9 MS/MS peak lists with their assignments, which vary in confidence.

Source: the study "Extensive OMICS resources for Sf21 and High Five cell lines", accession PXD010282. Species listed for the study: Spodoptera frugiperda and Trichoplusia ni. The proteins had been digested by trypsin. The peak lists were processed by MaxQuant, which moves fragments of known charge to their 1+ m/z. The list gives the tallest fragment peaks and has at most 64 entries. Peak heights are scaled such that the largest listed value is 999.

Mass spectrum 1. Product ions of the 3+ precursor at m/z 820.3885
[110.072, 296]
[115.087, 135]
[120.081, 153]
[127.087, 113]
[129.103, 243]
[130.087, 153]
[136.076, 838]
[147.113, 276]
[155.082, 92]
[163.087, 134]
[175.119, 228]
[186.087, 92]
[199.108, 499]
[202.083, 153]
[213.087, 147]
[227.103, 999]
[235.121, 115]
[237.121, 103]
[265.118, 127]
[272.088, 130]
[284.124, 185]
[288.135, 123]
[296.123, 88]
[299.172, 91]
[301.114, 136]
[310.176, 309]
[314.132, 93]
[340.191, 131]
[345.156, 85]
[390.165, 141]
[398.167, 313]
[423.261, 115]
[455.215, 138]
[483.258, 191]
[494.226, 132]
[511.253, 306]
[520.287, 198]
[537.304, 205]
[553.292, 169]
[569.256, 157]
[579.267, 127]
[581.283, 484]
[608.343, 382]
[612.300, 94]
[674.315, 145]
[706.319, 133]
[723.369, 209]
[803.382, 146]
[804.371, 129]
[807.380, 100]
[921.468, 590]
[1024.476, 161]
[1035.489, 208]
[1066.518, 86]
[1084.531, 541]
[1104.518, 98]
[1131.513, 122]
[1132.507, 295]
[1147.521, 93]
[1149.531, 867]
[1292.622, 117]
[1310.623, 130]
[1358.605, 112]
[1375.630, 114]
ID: GPW[+3.9949]VHPEIDNPEYTPDANLYK, 90%
Formula: C112H159N27O36; Monoisotopic mass: 2458.1441 Da; Explained intensity: 81%; Backbone bonds with an ion: 14 of 20
Peak annotations: 110.072 H immonium; 127.087 a(2); 129.103 y(1)-H2O; 130.087 y(1)-NH3; 136.076 Y immonium; 147.113 y(1); 155.082 b(2); 186.087 internal AN; 199.108 internal TP; 213.087 internal PD; 227.103 internal PE; 235.121 internal HP; 265.118 internal YT; 284.124 internal PDA; 288.135 internal PW[+3.9949]; 296.123 internal TPD-H2O; 299.172 internal ANL; 301.114 internal DAN; 310.176 y(2); 314.132 internal TPD; 345.156 b(3); 390.165 internal PEY; 398.167 internal PDAN; 423.261 y(3); 455.215 internal PEID; 511.253 internal PDANL; 537.304 y(4); 553.292 a(5); 569.256 internal PEIDN; 581.283 b(5); 608.343 y(5); 674.315 internal PDANLY; 723.369 y(6); 807.380 b(7); 921.468 y(8); 1035.489 b(9); 1066.518 y(9)-H2O; 1084.531 y(9); 1131.513 b(10)-H2O; 1132.507 b(10)-NH3; 1149.531 b(10); 1292.622 y(11)-H2O; 1310.623 y(11); 1358.605 b(12)-NH3; 1375.630 b(12)

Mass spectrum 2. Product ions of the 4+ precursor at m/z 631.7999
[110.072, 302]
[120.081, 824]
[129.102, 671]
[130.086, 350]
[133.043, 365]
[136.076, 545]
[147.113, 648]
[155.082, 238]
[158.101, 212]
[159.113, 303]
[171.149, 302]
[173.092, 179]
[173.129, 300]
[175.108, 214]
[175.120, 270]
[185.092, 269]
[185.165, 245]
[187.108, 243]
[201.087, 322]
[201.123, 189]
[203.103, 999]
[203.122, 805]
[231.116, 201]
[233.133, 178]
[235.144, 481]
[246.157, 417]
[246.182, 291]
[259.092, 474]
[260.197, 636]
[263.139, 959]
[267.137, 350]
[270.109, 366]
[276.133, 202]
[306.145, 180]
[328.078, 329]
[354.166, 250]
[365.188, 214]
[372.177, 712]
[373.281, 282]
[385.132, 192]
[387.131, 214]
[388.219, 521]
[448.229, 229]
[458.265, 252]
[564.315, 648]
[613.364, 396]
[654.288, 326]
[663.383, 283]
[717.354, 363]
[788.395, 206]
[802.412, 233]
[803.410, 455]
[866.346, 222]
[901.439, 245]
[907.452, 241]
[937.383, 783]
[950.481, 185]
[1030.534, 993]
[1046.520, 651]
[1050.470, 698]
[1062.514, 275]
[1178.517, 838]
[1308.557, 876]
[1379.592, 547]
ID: SVEM[+15.9949]HHEALQ[+0.9840]EAVPGDNVGFNVK, 50% / SVEM[+15.9949]HHEALQEAVPGDN[+0.9840]VGFNVK, 25%
Peak annotations for the leading candidate: 110.072 H immonium; 120.081 F immonium; 129.102 y(1)-H2O; 130.086 y(1)-NH3; 147.113 y(1); 159.113 a(2); 187.108 b(2); 246.182 y(2); 270.109 internal PGD; 354.166 internal LQ[+0.9840]E-H2O; 372.177 internal LQ[+0.9840]E; 564.315 y(5); 663.383 y(6); 866.346 b(7); 937.383 b(8); 1046.520 y(10); 1050.470 b(9); 1308.557 b(11); 1379.592 b(12)

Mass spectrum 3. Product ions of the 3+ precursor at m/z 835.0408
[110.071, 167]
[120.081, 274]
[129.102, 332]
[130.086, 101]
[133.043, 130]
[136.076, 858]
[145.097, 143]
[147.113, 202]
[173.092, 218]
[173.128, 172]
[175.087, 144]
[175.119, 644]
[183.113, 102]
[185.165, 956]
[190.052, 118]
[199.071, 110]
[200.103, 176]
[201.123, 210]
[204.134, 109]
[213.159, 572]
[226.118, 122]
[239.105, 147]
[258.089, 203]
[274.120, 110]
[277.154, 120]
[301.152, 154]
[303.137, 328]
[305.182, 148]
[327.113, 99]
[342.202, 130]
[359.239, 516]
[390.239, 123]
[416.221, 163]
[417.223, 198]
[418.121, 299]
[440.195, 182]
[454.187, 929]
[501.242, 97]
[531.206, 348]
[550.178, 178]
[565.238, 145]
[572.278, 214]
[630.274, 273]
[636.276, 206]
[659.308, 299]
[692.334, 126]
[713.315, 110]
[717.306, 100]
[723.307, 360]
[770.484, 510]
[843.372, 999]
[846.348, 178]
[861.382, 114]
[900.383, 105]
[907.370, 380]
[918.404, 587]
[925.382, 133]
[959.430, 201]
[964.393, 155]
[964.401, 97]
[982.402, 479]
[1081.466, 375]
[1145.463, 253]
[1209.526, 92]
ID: LVESPC[+57.0215]C[+57.0215]IVTAQYGW[+15.9949]SANM[+15.9949]ER, 75%
Peak annotations: 133.043 C(cam) immonium; 136.076 Y immonium; 145.097 internal TA-CO; 173.092 internal TA; 173.128 internal VT-CO; 175.119 y(1); 183.113 internal VT-H2O; 185.165 a(2); 200.103 internal AQ; 201.123 internal VT; 213.159 b(2); 258.089 internal PC[+57.0215]; 274.120 y(4)-H2O²⁺; 301.152 internal TAQ; 342.202 b(3); 418.121 internal PC[+57.0215]C[+57.0215]; 454.187 y(7)-H2O²⁺; 501.242 y(4)-CH4SO; 531.206 internal PC[+57.0215]C[+57.0215]I; 565.238 y(4); 572.278 y(5)-CH4SO; 630.274 internal PC[+57.0215]C[+57.0215]IV; 636.276 y(5); 659.308 y(6)-CH4SO; 723.307 y(6); 846.348 b(7); 861.382 y(7)-CH4SO; 907.370 y(7)-H2O; 918.404 y(8)-CH4SO; 925.382 y(7); 959.430 b(8); 964.393 y(8)-H2O; 982.402 y(8); 1081.466 y(18)²⁺; 1145.463 y(9); 1209.526 y(10)-CH4SO

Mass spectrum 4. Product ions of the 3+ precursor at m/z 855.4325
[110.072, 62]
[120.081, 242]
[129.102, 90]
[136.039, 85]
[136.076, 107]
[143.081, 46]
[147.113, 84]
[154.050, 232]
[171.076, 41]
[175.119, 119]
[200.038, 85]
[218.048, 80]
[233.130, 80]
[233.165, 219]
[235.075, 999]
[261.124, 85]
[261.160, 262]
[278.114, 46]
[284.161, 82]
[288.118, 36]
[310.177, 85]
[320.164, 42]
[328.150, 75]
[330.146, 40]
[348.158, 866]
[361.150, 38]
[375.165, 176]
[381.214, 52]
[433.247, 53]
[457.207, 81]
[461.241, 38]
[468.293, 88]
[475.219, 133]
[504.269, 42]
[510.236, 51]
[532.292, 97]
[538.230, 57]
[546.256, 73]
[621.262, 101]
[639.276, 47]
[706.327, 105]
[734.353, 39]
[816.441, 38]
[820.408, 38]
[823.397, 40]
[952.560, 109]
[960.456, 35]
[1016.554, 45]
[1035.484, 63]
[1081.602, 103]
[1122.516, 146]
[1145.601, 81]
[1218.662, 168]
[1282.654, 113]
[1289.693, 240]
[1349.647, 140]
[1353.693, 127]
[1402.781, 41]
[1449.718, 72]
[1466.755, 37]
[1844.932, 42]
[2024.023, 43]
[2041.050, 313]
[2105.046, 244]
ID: IELSGSLQTDIN[+0.9840]LPYLTMDASGPK, 30% / VILDGNRLPVTC[+57.0215]EELSTIDEYK, 10% / IELSGSLQ[+0.9840]TDINLPYLTMDASGPK, 5%
Peak annotations for the leading candidate: 129.102 y(1)-H2O; 136.076 Y immonium; 147.113 y(1); 284.161 y(3)-NH3; 2105.046 y(20)-NH3

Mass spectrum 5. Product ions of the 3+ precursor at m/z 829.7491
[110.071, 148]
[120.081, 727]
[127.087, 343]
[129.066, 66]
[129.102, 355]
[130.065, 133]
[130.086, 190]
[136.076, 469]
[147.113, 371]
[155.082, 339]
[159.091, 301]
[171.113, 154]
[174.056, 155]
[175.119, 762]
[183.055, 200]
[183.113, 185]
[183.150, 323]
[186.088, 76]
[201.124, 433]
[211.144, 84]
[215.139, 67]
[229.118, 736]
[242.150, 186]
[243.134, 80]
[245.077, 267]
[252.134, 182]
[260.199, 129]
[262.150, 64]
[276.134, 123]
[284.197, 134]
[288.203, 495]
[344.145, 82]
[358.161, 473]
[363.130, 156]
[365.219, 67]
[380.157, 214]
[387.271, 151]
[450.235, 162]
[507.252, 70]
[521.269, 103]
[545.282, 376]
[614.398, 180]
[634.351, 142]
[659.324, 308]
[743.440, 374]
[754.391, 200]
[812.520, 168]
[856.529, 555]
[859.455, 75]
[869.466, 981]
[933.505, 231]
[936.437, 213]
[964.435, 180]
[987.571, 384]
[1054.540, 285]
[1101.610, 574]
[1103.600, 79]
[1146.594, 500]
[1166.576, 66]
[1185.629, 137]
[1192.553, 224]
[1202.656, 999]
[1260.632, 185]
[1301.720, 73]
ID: GPPILAEDFLDIQGQPINPWSR + an aluminium ion in place of three protons (+23.958 Da) (site open), 90%
Peak annotations: 120.081 F immonium; 127.087 a(2); 155.082 b(2); 159.091 W immonium; 175.119 y(1); 252.134 b(3); 262.150 y(2); 365.219 b(4); 545.282 y(4); 659.324 y(5); 754.391 y(6)-H2O; 869.466 y(7); 936.437 a(9); 964.435 b(9); 1054.540 y(9); 1192.553 b(11)

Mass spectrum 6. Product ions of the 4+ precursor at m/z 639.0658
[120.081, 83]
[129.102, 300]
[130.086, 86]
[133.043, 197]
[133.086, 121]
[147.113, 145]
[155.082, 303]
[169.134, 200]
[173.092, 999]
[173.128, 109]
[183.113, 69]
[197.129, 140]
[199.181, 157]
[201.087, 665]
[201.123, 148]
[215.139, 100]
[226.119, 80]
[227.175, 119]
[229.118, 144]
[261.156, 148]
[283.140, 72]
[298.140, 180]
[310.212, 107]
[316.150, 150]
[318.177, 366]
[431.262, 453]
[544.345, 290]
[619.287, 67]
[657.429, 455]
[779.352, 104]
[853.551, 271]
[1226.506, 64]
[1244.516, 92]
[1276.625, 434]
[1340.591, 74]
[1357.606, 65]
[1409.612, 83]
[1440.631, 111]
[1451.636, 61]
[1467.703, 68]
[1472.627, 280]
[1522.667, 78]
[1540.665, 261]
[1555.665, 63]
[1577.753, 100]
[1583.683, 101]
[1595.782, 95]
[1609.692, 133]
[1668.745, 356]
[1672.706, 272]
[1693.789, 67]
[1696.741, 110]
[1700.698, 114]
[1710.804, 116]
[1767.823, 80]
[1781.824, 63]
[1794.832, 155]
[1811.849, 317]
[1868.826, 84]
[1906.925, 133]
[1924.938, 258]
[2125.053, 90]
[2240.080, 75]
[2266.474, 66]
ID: AELDSLLTDETLSNC[+57.0215]PVLILGNK with a calcium ion in place of two protons (+37.947 Da) (unlocalised), 90%
Peak annotations: 129.102 y(1)-H2O; 130.086 y(1)-NH3; 133.043 C(cam) immonium; 147.113 y(1); 169.134 internal PV-CO; 173.092 a(2); 173.128 internal SL-CO; 183.113 internal SL-H2O; 197.129 internal PV; 199.181 internal LL-CO; 201.087 b(2); 201.123 internal SL; 215.139 internal LT; 227.175 internal LL; 229.118 internal LD; 261.156 y(2); 298.140 internal LDS-H2O; 310.212 internal PVL; 316.150 internal LDS; 318.177 y(3); 431.262 y(4); 544.345 y(5); 657.429 y(6); 853.551 y(8); 1226.506 b(11); 1522.667 b(14)-H2O; 1540.665 b(14); 1595.782 y(14); 1672.706 a(15); 1693.789 y(15)-NH3; 1700.698 b(15); 1710.804 y(15); 1794.832 y(16)-NH3; 1811.849 y(16); 1906.925 y(17)-H2O; 1924.938 y(17); 2125.053 y(19); 2240.080 y(20)

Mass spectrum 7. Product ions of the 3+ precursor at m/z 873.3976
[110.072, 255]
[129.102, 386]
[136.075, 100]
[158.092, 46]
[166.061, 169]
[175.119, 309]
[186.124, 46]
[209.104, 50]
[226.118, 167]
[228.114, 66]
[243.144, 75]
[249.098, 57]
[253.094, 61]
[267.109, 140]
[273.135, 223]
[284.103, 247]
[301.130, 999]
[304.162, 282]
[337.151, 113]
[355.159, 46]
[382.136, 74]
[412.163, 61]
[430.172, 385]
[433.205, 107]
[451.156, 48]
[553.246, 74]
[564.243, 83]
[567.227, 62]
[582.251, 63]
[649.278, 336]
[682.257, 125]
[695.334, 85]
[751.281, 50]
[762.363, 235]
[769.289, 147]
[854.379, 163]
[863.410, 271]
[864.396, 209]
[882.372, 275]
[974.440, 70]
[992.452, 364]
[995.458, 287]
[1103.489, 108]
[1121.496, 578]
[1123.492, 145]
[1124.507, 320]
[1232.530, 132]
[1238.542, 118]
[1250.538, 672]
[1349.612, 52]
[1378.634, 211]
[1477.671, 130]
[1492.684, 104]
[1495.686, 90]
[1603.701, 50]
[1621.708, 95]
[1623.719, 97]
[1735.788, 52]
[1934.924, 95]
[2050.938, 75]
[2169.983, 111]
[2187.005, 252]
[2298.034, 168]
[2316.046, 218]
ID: YHEHDSLLENKEEETLSEEER picked at isotope +2, 99%
Formula: C109H166N30O45; Monoisotopic mass: 2615.1623 Da; Explained intensity: 80%; Backbone bonds with an ion: 18 of 20
Peak annotations: 110.072 H immonium; 136.075 Y immonium; 158.092 y(1)-NH3; 175.119 y(1); 243.144 internal NK; 249.098 internal HE-H2O; 253.094 internal HD; 267.109 internal HE; 273.135 a(2); 301.130 b(2); 304.162 y(2); 382.136 internal EHD; 412.163 b(3)-H2O; 430.172 b(3); 433.205 y(3); 567.227 b(4); 649.278 y(5); 682.257 b(5); 751.281 b(6)-H2O; 762.363 y(6); 769.289 b(6); 854.379 a(7); 863.410 y(7); 882.372 b(7); 974.440 y(8)-H2O; 992.452 y(8); 995.458 b(8); 1103.489 y(9)-H2O; 1121.496 y(9); 1124.507 b(9); 1232.530 y(10)-H2O; 1238.542 b(10); 1250.538 y(10); 1349.612 b(11)-NH3; 1378.634 y(11); 1477.671 b(12)-H2O; 1492.684 y(12); 1495.686 b(12); 1603.701 y(13)-H2O; 1621.708 y(13); 1934.924 y(16); 2169.983 y(18)-NH3; 2187.005 y(18); 2298.034 y(19)-H2O; 2316.046 y(19)

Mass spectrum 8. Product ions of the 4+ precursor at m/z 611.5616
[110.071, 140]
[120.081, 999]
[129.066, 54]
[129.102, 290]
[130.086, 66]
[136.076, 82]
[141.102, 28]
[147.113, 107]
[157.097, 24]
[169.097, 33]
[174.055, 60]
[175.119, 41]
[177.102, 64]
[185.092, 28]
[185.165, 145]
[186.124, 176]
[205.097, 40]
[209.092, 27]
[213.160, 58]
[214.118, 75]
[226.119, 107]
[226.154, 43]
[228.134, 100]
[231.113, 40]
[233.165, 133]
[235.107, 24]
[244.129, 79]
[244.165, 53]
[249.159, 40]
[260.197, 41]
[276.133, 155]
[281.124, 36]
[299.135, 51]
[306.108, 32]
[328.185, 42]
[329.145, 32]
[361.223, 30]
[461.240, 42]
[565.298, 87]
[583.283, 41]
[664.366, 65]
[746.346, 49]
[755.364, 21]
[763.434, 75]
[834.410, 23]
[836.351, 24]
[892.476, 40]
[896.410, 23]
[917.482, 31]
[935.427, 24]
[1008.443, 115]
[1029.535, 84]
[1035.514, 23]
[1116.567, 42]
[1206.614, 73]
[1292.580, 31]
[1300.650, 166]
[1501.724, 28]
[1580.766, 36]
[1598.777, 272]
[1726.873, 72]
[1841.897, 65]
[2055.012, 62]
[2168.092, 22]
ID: AGFINVDKPSNPSSHEVVSW[+31.9898]IK, 90%
Formula: C109H167N29O35; Monoisotopic mass: 2442.2179 Da; Explained intensity: 74%; Backbone bonds with an ion: 16 of 21
Peak annotations: 110.071 H immonium; 120.081 F immonium; 129.066 b(2); 129.102 y(1)-H2O; 130.086 y(1)-NH3; 147.113 y(1); 157.097 internal PS-CO; 177.102 internal GF-CO; 185.092 internal PS; 186.124 internal NV-CO; 205.097 internal GF; 214.118 internal NV; 226.154 internal KP; 228.134 internal IN; 244.129 internal DK; 260.197 y(2); 276.133 b(3); 281.124 internal PSN-H2O; 299.135 internal PSN; 306.108 internal SW[+31.9898]; 328.185 internal EVV; 329.145 internal NVD; 461.240 y(3)-NH3; 565.298 y(4); 664.366 y(5); 763.434 y(6); 892.476 y(7); 1029.535 b(10); 1116.567 y(9); 1300.650 y(11); 1501.724 y(13); 1580.766 y(14)-H2O; 1598.777 y(14); 1726.873 y(15); 1841.897 y(16); 2055.012 y(18); 2168.092 y(19)

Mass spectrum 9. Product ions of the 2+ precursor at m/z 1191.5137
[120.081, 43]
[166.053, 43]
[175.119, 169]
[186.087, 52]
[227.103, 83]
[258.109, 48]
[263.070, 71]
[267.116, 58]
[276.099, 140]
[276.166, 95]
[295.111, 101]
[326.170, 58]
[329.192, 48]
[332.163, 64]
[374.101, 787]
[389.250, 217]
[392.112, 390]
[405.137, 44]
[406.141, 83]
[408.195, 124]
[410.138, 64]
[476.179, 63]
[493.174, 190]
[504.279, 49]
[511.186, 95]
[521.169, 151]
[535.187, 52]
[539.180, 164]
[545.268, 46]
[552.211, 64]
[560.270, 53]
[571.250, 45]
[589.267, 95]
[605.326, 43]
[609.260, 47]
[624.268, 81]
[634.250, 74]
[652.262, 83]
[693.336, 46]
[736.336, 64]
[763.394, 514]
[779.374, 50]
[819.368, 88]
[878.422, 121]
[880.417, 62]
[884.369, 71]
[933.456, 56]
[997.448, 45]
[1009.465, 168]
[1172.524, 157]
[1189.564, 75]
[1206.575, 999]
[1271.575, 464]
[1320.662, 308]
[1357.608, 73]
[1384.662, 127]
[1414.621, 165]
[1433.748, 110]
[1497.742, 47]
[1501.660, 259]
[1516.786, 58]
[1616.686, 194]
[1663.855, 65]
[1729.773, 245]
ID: EDM[+15.9949]FILDSGGQYMDGTTDITR picked at isotope +1, 99%
Formula: C99H153N25O39S2; Monoisotopic mass: 2380.0199 Da; Explained intensity: 55%; Backbone bonds with an ion: 16 of 20
Peak annotations: 120.081 F immonium; 175.119 y(1); 186.087 internal GQ; 263.070 internal DM[+15.9949]; 267.116 internal M[+15.9949]F-CO; 276.166 y(2); 295.111 internal M[+15.9949]F; 374.101 b(3)-H2O; 389.250 y(3); 392.112 b(3); 408.195 internal M[+15.9949]FI; 410.138 internal DM[+15.9949]F; 504.279 y(4); 511.186 a(4); 521.169 b(4)-H2O; 539.180 b(4); 605.326 y(5); 624.268 a(5); 634.250 b(5)-H2O; 652.262 b(5); 763.394 y(7); 878.422 y(8); 1009.465 y(9); 1172.524 y(10); 1357.608 y(12); 1414.621 y(13); 1501.660 y(14); 1616.686 y(15); 1729.773 y(16)